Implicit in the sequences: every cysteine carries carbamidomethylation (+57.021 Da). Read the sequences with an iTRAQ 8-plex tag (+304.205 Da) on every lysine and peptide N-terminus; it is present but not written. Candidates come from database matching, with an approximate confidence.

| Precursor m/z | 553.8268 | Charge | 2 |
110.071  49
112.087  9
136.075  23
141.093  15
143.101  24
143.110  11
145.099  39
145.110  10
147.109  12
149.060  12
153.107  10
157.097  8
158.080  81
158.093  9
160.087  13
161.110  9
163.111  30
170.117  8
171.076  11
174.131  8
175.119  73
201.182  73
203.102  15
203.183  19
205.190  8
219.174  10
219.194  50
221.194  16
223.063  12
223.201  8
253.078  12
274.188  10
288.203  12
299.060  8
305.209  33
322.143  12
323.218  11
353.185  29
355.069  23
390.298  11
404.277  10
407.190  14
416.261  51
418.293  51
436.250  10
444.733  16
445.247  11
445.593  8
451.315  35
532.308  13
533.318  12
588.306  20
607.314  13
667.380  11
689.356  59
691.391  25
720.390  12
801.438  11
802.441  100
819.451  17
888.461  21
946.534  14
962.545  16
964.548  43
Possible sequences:
* ITGDQLR: 0.95
Formula: C40[13C]7H83N14[15N]O15
Backbone bonds with an ion: 5 of 6
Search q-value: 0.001
Fragment ions:
110.071  49 (n/a)
112.087  9 (R-NH3 immonium)
136.075  23 (n/a)
141.093  15 (n/a)
143.101  24 (n/a)
143.110  11 (n/a)
145.099  39 (n/a)
145.110  10 (n/a)
147.109  12 (n/a)
149.060  12 (n/a)
153.107  10 (n/a)
157.097  8 (n/a)
158.080  81 (n/a)
158.093  9 (y1-NH3)
160.087  13 (n/a)
161.110  9 (n/a)
163.111  30 (n/a)
170.117  8 (n/a)
171.076  11 (n/a)
174.131  8 (n/a)
175.119  73 (y1)
201.182  73 (n/a)
203.102  15 (n/a)
203.183  19 (n/a)
205.190  8 (n/a)
219.174  10 (n/a)
219.194  50 (n/a)
221.194  16 (n/a)
223.063  12 (n/a)
223.201  8 (n/a)
253.078  12 (n/a)
274.188  10 (n/a)
288.203  12 (y2)
299.060  8 (n/a)
305.209  33 (n/a)
322.143  12 (n/a)
323.218  11 (n/a)
353.185  29 (n/a)
355.069  23 (n/a)
390.298  11 (a1)
404.277  10 (n/a)
407.190  14 (n/a)
416.261  51 (y3)
418.293  51 (b1)
436.250  10 (n/a)
444.733  16 (n/a)
445.247  11 (n/a)
445.593  8 (n/a)
451.315  35 (n/a)
532.308  13 (n/a)
533.318  12 (n/a)
588.306  20 (y5)
607.314  13 (n/a)
667.380  11 (n/a)
689.356  59 (y6)
691.391  25 (b4)
720.390  12 (n/a)
801.438  11 (b5-H2O)
802.441  100 (n/a)
819.451  17 (b5)
888.461  21 (n/a)
946.534  14 (n/a)
962.545  16 (n/a)
964.548  43 (n/a)

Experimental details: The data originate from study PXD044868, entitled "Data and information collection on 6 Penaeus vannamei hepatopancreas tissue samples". The analysed material came from Penaeus vannamei. Shrimp (Penaeus vannamei) were injected with dsRNA against interferon regulatory factor (PvIRF) or control EGFP dsRNA, then infected with white spot syndrome virus 12 h later. Hepatopancreas was collected 12 h after infection, pooled into three subgroups per group, and profiled by iTRAQ quantitative proteomics. Experimental condition: material: hepatopancreas; treatment: white spot syndrome virus infection; time: 12 h post infection. For digestion, trypsin was used. MS used: Q Exactive HF.